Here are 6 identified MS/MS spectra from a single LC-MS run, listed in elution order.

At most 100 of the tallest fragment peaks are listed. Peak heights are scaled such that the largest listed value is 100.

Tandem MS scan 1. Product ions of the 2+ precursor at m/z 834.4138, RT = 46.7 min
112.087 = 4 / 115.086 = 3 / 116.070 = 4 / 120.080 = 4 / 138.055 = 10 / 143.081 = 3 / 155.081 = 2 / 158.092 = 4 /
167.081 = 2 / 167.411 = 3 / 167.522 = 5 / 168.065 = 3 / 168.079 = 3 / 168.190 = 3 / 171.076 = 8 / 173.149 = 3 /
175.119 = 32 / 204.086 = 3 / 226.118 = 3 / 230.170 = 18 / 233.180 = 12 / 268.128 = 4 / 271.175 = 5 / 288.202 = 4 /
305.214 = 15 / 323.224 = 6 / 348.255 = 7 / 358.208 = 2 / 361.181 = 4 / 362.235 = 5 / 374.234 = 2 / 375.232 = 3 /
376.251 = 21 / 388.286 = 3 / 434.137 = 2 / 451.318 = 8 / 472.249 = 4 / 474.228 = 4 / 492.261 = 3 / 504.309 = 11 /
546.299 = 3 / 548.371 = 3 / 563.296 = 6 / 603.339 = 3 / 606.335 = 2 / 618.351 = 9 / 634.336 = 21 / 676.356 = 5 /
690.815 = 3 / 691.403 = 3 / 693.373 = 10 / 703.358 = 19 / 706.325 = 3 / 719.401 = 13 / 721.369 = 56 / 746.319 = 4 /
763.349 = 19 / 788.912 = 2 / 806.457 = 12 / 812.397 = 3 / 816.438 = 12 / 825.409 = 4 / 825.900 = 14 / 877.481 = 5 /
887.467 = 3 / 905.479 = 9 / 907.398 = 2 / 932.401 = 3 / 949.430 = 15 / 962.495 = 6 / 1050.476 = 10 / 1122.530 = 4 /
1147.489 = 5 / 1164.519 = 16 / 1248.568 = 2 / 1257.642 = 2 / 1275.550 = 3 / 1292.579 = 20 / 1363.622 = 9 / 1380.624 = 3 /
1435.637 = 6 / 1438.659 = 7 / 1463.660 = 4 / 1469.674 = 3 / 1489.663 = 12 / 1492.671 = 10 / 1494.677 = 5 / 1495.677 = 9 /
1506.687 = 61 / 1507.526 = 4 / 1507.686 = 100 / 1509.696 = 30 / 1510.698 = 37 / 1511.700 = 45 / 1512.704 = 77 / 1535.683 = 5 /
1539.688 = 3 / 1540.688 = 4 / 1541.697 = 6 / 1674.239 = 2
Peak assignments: imm(R-17) = 112.087; y1-17 = 158.092; y1 = 175.119; y2-17 = 271.175; y2 = 288.202; intact tag = 305.214; a1 = 348.255; y3-17 = 358.208; y3 = 375.232; b1 = 376.251; y4-17 = 472.249; b2 = 504.309; y5 = 546.299; b3 = 618.351; a4 = 691.403; y6 = 706.325; b4 = 719.401; y7-17 = 746.319; y7 = 763.349; parent-18(2+) = 825.409; parent-17(2+) = 825.900; a5 = 877.481; b5-18 = 887.467; b5 = 905.479; y8-17 = 932.401; y8 = 949.430; b6 = 962.495; y9 = 1050.476; b7 = 1122.530; y10-17 = 1147.489; y10 = 1164.519; y11-17 = 1275.550; y11 = 1292.579; b10 = 1380.624
Peptide: [TMTpro]-AQNTWGC[Carbamidomethyl]GNSLR
Probability correct: 99%
Source protein: Prelamin-A/C (LMNA, P02545) | Taxon: Homo sapiens

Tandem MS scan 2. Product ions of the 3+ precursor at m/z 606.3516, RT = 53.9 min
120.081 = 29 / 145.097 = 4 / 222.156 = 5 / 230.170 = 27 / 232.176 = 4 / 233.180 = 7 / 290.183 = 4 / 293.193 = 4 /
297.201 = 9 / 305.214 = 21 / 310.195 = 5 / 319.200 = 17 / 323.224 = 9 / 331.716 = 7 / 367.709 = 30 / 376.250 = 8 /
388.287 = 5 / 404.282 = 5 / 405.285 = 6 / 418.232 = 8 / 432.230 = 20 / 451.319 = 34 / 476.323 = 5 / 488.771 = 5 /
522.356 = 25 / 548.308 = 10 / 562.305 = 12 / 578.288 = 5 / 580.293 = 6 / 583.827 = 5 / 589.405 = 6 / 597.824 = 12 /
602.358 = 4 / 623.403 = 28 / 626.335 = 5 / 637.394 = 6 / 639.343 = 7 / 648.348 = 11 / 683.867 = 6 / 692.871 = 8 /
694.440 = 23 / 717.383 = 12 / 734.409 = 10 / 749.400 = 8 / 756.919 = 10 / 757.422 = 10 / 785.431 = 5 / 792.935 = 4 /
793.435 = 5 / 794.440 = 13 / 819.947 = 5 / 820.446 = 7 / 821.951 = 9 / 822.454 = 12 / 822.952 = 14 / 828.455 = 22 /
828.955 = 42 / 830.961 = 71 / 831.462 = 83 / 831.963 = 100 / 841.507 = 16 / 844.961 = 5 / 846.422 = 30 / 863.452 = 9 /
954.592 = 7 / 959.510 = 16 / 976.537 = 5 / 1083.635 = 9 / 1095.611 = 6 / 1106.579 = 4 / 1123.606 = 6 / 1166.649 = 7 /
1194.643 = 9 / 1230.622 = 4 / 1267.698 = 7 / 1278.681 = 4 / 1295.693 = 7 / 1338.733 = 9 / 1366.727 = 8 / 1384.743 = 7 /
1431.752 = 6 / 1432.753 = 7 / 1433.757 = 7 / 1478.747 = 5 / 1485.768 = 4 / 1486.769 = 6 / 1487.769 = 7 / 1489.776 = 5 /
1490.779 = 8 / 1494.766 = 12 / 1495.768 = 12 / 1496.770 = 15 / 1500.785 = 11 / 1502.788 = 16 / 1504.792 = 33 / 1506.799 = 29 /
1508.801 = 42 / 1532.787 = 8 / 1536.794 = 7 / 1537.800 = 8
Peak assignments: imm(F) = 120.081; intact tag = 305.214; b3(2+) = 310.195; b4(2+) = 367.709; b1 = 376.250; b5(2+) = 432.230; y1 = 451.319; b6(2+) = 488.771; y2 = 522.356; b7(2+) = 562.305; b8(2+) = 597.824; b3-17 = 602.358; y3 = 623.403; b9-18(2+) = 639.343; b9(2+) = 648.348; b10(2+) = 683.867; y4 = 694.440; b4-17 = 717.383; b4 = 734.409; y5 = 841.507; b5-17 = 846.422; b5 = 863.452; y6 = 954.592; b6-17 = 959.510; b6 = 976.537; y7 = 1083.635; a7 = 1095.611; b7-17 = 1106.579; b7 = 1123.606; a8 = 1166.649; b8 = 1194.643; a9 = 1267.698; b9 = 1295.693; a10 = 1338.733; b10 = 1366.727
Peptide: [TMTpro]-ASRDEIFATAK[TMTpro]
Probability correct: 99%
Source protein: Myosin-11 (MYH11, P35749) | Taxon: Homo sapiens

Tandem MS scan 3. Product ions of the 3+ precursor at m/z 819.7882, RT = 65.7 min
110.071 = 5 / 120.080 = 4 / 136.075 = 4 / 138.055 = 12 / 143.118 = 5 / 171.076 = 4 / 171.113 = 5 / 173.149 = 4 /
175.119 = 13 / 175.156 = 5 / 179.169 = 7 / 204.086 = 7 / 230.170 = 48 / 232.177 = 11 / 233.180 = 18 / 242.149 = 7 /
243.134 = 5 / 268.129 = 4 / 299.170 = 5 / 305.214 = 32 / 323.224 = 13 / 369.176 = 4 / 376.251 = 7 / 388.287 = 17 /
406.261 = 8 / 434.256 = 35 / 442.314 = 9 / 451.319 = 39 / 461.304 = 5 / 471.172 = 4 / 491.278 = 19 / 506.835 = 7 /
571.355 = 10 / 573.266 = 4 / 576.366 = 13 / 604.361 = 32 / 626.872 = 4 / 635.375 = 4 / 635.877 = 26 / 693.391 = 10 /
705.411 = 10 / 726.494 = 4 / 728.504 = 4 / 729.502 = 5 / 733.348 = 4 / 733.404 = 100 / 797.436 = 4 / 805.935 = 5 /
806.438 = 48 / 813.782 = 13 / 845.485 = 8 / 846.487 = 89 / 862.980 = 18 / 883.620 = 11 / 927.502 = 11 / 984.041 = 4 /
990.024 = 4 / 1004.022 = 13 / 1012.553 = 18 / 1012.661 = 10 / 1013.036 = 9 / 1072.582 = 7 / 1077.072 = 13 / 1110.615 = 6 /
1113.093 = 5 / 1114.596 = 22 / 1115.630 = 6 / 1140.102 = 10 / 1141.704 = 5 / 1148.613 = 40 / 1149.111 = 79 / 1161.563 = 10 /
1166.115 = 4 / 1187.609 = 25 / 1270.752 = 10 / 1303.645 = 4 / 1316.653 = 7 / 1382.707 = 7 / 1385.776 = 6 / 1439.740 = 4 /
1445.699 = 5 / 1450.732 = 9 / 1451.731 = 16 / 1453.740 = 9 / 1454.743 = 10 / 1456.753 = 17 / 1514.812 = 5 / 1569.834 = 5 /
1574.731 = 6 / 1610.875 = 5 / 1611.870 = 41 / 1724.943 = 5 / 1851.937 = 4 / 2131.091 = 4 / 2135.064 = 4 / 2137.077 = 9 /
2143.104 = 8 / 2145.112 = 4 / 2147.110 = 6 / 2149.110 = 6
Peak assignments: internal GL-28 = 143.118; internal GL = 171.113; internal LE = 243.134; intact tag = 305.214; a1 = 406.261; b1 = 434.256; y2(2+) = 442.314; y1 = 451.319; internal PEDE = 471.172; b2 = 491.278; y3(2+) = 506.835; y4(2+) = 571.355; a3 = 576.366; b3 = 604.361; y5-18(2+) = 626.872; y5(2+) = 635.877; y6(2+) = 693.391; a4 = 705.411; b4 = 733.404; y8-18(2+) = 797.436; y8(2+) = 806.438; parent-18(3+) = 813.782; b5 = 846.487; y9(2+) = 862.980; y2 = 883.620; y10(2+) = 927.502; y11(2+) = 984.041; b12(2+) = 1004.022; y12(2+) = 1012.553; y3 = 1012.661; b7 = 1072.582; y4 = 1141.704; b8 = 1187.609; y5 = 1270.752; b9 = 1316.653; y6 = 1385.776; b10 = 1445.699; y7 = 1514.812; b11 = 1574.731; y8 = 1611.870; y9 = 1724.943
Peptide: [TMTpro]-EGLELPEDEEEK[TMTpro]K[TMTpro]
Probability correct: 99%

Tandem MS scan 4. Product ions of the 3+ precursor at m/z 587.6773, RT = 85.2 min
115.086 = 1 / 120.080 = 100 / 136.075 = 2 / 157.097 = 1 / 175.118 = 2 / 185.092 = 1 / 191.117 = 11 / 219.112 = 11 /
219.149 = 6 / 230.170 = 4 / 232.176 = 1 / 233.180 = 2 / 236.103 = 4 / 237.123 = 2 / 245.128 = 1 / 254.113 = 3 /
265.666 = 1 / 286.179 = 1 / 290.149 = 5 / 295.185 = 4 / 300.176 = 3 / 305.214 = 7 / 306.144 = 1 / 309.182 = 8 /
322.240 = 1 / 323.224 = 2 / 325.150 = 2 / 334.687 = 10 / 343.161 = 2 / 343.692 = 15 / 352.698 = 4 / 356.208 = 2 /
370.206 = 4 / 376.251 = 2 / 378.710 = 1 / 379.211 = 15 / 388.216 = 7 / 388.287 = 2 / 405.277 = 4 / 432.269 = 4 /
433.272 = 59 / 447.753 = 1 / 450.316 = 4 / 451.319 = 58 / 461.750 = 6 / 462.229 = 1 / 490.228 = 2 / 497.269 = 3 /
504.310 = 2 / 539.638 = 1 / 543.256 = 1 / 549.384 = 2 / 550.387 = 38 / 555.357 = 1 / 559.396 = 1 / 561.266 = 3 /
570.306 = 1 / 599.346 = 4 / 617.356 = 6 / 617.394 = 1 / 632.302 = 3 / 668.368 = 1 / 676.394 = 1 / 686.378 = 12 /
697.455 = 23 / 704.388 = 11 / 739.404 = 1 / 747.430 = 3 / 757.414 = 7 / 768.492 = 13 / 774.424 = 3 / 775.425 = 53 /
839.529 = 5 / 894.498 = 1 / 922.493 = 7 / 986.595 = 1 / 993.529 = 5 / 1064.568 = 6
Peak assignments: imm(F) = 120.080; internal PS-28 = 157.097; internal PS = 185.092; internal AF-28 = 191.117; internal AF = 219.112; internal AFA = 290.149; intact tag = 305.214; internal SAF = 306.144; internal PSSA = 343.161; a1 = 405.277; b1 = 433.272; y1 = 451.319; internal PSSAF = 490.228; y2 = 550.387; internal PSSAFA = 561.266; b3-18 = 599.346; b3 = 617.356; a4 = 676.394; b4-18 = 686.378; y3 = 697.455; b4 = 704.388; a5 = 747.430; b5-18 = 757.414; y4 = 768.492; b5 = 775.425; y5 = 839.529; a6 = 894.498; b6 = 922.493; y6 = 986.595; b7 = 993.529; b8 = 1064.568
Peptide: [TMTpro]-QPSSAFAAFVK[TMTpro]
Probability correct: 99%
Source protein: Complement C3 (C3, P01024) | Taxon: Homo sapiens

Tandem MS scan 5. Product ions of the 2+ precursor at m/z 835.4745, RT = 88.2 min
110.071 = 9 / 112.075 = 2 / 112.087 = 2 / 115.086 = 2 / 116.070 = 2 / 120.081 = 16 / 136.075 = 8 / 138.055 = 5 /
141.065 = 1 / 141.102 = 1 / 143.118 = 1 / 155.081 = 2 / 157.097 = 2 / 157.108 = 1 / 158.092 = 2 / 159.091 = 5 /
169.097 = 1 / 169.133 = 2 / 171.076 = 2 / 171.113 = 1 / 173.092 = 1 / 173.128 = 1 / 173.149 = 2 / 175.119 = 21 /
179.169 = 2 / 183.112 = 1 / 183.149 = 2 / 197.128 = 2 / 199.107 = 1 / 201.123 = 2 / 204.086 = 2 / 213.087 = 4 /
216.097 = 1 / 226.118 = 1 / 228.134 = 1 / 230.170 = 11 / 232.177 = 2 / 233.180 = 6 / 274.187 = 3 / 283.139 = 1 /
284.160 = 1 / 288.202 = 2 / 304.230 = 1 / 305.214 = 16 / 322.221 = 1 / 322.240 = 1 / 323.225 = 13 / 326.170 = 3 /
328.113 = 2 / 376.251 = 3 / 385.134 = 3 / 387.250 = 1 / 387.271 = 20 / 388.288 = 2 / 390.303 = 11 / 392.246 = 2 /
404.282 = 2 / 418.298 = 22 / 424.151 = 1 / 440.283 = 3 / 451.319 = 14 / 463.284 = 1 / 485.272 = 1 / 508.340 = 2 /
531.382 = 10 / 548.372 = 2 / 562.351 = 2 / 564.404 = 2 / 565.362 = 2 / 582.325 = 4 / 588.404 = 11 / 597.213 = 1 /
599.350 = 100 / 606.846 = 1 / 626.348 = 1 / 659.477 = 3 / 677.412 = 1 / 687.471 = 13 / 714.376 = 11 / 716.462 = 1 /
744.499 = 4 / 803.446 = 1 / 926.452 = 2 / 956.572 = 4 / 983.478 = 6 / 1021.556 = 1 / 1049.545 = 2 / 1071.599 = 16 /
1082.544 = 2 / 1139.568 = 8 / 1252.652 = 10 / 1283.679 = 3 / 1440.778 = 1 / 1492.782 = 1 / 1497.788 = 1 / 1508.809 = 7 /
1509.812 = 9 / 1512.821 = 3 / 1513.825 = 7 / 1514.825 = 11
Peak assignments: imm(R-17) = 112.087; internal LG-28 = 143.118; internal GP = 155.081; internal GV = 157.097; y1-18 = 157.108; y1-17 = 158.092; internal LG = 171.113; y1 = 175.119; internal PD = 213.087; y2 = 274.187; intact tag = 305.214; internal PDL = 326.170; internal PDD = 328.113; internal GPDD = 385.134; y3 = 387.271; a1 = 390.303; b1 = 418.298; y4-17 = 485.272; b2 = 531.382; y5-17 = 582.325; b3 = 588.404; y5 = 599.350; a4 = 659.477; b4 = 687.471; y6 = 714.376; b5 = 744.499; y8 = 926.452; b7 = 956.572; y9 = 983.478; b8 = 1071.599; y10 = 1082.544; y11 = 1139.568; y12 = 1252.652; b10 = 1283.679
Peptide: [TMTpro]-ILGVGPDDPDLVR
Probability correct: 99%
Source protein: Lanosterol synthase (LSS, P48449) | Taxon: Homo sapiens

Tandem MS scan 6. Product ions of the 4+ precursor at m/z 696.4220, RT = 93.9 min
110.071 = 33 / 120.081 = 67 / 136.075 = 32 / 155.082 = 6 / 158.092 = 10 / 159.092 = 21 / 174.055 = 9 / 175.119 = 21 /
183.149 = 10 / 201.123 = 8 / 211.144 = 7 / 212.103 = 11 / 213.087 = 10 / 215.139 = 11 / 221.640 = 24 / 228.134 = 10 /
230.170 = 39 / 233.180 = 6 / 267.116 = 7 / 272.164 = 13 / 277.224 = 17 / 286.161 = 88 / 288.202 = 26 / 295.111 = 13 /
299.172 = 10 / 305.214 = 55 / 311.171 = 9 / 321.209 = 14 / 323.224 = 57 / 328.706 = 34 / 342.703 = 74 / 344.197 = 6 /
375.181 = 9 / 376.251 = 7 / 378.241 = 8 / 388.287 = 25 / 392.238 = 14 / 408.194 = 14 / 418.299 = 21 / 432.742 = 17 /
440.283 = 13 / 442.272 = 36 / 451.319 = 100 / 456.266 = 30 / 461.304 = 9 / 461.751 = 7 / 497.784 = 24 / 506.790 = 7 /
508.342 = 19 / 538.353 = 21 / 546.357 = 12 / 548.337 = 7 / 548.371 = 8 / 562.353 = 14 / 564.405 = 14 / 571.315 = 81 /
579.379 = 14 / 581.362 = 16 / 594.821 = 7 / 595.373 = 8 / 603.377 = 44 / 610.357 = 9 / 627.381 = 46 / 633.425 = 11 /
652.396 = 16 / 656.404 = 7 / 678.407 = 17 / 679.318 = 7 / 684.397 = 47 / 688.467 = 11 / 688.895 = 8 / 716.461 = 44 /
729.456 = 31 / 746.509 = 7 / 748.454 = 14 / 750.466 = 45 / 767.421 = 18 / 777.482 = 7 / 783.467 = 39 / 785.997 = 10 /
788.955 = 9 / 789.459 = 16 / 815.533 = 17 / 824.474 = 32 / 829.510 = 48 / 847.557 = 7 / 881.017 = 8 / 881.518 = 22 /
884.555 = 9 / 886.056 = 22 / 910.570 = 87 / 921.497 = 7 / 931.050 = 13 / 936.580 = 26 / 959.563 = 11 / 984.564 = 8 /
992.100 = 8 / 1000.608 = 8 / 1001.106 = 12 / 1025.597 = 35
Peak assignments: imm(H) = 110.071; y1-17 = 158.092; y1 = 175.119; internal IP-28 = 183.149; internal LS = 201.123; internal IP = 211.144; internal TL = 215.139; b1(2+) = 221.640; internal VQ = 228.134; b2(2+) = 286.161; y2 = 288.202; intact tag = 305.214; b3(2+) = 342.703; b4(2+) = 392.238; b1 = 442.272; b5(2+) = 456.266; b6-18(2+) = 497.784; b6(2+) = 506.790; internal K[TMTpro]D = 548.337; b2 = 571.315; y5-17 = 610.357; y5 = 627.381; internal SLK[TMTpro] = 633.425; a3 = 656.404; b3 = 684.397; y10(2+) = 729.456; internal LSLK[TMTpro] = 746.509; internal SLK[TMTpro]D = 748.454; y11-17(2+) = 777.482; b4 = 783.467; y11(2+) = 785.997; y12(2+) = 829.510; y13(2+) = 886.056; y8 = 910.570; y14(2+) = 936.580; y15-17(2+) = 992.100; y15(2+) = 1000.608; y15(2+) 13C = 1001.106; y9 = 1025.597
Peptide: [TMTpro]-HEIVQTLSLK[TMTpro]DGLIPLEIR
Probability correct: 99%
Source protein: Methanethiol oxidase (SELENBP1, Q13228) | Taxon: Homo sapiens

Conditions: The sample under study is from Homo sapiens. Enzymatic digestion was performed using trypsin. The instrument was Orbitrap Exploris 480, and the fragmentation method was HCD.